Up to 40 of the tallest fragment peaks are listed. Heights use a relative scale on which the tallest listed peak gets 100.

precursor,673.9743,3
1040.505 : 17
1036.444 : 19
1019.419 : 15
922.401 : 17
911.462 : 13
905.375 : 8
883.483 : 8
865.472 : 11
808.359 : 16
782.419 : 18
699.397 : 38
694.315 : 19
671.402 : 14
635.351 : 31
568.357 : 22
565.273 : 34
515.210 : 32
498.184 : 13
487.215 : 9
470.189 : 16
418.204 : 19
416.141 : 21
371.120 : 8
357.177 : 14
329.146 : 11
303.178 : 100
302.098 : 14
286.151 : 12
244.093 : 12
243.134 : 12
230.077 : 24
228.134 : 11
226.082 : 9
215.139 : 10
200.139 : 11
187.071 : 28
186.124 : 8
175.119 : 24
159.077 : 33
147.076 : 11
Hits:
1) DADNVIENLNNNEFDQR [0.99]
Mods: none
Elemental formula: C82H126N26O34
Monoisotopic mass: 2018.8930 Da
Mass error: +4.0 ppm
Backbone bonds with an ion: 12 of 16
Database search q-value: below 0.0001
Source protein: RNA binding protein (VSAL_I2883, B6ENT0)
Residues: 124-140
Observed mass: 2018.901 Da
Stretches of unproven order: D1-A2, I6-L9
Peak assignments:
y2: 303.178
y4: 565.273
a2: 159.077
b5: 515.210
b2: 187.071
internal DN: 230.077
y1: 175.119
b4: 416.141
y3: 418.204
y8: 1036.444
y5: 694.315
y7: 922.401
y6: 808.359
y8-NH3: 1019.419
b3: 302.098
internal IEN: 357.177
b5-NH3: 498.184
internal EN: 244.093
internal IE: 243.134
y2-NH3: 286.151
internal DNV: 329.146
internal NL-CO: 200.139
internal NL: 228.134
internal IE-CO: 215.139
internal EN-H2O: 226.082
a5: 487.215
y7-NH3: 905.375
Further peaks fit a co-eluting peptide: RGIAAVMPSVEEFPYTVR, charge 3, m/z 674.69; its peaks: b6 568.357, y5 635.351, b7 699.397, y6 782.419, b9 883.483, y7 911.462, y8 1040.505

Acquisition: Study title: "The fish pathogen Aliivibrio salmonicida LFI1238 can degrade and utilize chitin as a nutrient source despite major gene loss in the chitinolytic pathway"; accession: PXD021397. organism=Aliivibrio salmonicida LFI1238. Sample details: strain: LFI1238; medium: minimal medium with 1% beta-chitin as sole carbon source; time: mid-exponential phase. Protease: trypsin. Note that the data were acquired on Q Exactive with HCD fragmentation.